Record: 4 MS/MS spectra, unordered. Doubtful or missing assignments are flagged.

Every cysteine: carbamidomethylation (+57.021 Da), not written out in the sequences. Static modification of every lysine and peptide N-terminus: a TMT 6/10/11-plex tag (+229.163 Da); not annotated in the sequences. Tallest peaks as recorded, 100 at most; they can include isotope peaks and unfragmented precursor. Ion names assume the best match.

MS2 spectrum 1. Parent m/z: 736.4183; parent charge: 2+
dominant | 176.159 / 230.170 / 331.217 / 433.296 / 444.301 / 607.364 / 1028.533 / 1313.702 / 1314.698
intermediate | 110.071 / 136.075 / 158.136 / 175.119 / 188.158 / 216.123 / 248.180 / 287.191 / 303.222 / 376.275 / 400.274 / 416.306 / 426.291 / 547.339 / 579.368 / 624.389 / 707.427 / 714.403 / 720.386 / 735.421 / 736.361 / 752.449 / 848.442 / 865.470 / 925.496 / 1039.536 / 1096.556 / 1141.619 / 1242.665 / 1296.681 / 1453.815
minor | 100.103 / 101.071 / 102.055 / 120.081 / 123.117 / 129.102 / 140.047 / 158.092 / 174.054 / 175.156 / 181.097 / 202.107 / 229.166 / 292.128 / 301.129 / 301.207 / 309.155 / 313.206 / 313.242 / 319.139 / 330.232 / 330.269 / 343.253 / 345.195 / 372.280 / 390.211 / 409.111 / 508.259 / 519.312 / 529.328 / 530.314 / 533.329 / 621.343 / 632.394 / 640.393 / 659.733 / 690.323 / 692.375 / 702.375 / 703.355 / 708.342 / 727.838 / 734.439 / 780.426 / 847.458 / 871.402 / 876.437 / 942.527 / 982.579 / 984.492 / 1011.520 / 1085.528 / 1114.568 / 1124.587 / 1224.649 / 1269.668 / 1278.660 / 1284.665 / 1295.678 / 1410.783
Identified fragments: 376.275 is y1 +K, 433.296 is y2 +G, 547.339 is y3 +N, 865.470 is y5 +QW[+3.9949], 1028.533 is y6 +Y, 1141.619 is y7 +I, 331.217 is b1 +T, 444.301 is b2 +I, 607.364 is b3 +Y, 925.496 is b5 +QW[+3.9949], 1039.536 is b6 +N, 1096.556 is b7 +G, 529.328 is y3-H2O, 530.314 is y3-NH3, 720.386 is y4-NH3, 848.442 is y5-NH3, 1124.587 is y7-NH3, 426.291 is b2-H2O, 303.222 is a1, 416.306 is a2, 579.368 is a3, 292.128 is int(YQ), 319.139 is int(QW[+3.9949]), 101.071 is imm Q, 136.075 is imm Y, 230.170 is tag ion
Leading candidate: TIYQW[+3.9949]NGK (confidence 90%)

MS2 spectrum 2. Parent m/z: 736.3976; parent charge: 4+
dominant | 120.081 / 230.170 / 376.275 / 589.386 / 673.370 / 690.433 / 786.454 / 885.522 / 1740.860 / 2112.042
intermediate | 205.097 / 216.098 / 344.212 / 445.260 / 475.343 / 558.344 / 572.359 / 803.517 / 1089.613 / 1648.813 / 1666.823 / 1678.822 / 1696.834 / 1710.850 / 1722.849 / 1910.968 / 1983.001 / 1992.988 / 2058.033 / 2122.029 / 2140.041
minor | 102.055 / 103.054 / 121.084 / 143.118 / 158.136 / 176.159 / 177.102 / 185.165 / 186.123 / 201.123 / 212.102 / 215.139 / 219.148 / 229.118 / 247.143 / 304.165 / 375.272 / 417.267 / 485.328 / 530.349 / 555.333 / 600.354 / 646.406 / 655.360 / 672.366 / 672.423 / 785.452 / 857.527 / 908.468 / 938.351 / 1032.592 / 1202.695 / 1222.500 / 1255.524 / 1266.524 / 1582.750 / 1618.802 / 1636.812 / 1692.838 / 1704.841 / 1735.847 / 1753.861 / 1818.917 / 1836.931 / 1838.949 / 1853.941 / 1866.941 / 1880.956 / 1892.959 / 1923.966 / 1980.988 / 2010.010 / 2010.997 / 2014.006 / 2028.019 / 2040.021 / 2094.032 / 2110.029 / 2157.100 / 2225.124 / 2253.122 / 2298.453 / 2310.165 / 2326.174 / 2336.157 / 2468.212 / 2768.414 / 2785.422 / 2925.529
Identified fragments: nothing assigned
Leading candidate: no peptide assigned

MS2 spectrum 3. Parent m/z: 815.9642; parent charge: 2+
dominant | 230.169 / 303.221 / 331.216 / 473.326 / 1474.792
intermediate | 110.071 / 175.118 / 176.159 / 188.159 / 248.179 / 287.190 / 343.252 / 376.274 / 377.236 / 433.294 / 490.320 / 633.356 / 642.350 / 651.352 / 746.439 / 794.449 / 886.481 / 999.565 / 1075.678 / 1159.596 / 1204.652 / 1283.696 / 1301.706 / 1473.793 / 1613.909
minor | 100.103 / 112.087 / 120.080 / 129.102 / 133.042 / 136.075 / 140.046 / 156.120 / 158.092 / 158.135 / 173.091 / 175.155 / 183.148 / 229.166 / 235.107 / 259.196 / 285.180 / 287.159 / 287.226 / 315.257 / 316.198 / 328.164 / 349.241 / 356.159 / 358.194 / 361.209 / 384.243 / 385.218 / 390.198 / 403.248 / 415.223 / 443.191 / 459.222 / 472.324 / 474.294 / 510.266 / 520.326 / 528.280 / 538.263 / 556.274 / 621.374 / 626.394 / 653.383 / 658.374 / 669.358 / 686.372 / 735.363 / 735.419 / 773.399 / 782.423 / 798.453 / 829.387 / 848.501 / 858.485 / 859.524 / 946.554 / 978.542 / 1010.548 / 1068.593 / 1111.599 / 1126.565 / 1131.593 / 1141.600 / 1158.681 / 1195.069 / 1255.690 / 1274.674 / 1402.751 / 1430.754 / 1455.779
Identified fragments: 376.274 is y1 +K, 433.294 is y2 +G, 520.326 is y3 +S, 621.374 is y4 +T, 735.419 is y5 +N, 848.501 is y6 +L, 377.236 is b1 +F, 490.320 is b2 +L, 653.383 is b3 +Y, 782.423 is b4 +E, 349.241 is a1, 120.080 is imm F, 136.075 is imm Y, 230.169 is tag ion
Leading candidate: FLYELNTSGK at M+1 (confidence 90%)

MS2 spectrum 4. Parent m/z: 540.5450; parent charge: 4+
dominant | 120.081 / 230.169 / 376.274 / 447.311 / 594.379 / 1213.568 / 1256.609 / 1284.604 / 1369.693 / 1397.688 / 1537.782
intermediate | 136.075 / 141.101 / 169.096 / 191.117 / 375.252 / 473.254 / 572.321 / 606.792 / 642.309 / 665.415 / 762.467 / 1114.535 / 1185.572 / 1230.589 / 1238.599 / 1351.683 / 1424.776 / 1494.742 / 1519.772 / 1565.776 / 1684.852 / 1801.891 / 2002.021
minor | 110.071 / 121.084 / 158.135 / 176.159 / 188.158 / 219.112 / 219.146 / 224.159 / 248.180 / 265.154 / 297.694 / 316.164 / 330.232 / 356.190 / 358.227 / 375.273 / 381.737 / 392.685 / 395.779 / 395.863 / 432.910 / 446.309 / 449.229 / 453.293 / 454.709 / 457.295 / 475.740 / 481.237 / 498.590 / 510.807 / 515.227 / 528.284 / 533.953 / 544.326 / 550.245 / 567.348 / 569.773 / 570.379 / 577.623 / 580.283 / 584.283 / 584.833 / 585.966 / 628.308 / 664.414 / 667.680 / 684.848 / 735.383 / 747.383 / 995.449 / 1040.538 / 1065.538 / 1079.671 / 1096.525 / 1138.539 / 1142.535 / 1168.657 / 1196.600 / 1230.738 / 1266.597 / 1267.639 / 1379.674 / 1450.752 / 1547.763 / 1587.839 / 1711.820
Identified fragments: nothing assigned
Leading candidate: no peptide assigned

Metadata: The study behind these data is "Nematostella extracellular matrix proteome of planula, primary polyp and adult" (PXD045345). Biological source: Nematostella vectensis. Cleavage enzyme: trypsin. Instrument for these spectra: Q Exactive.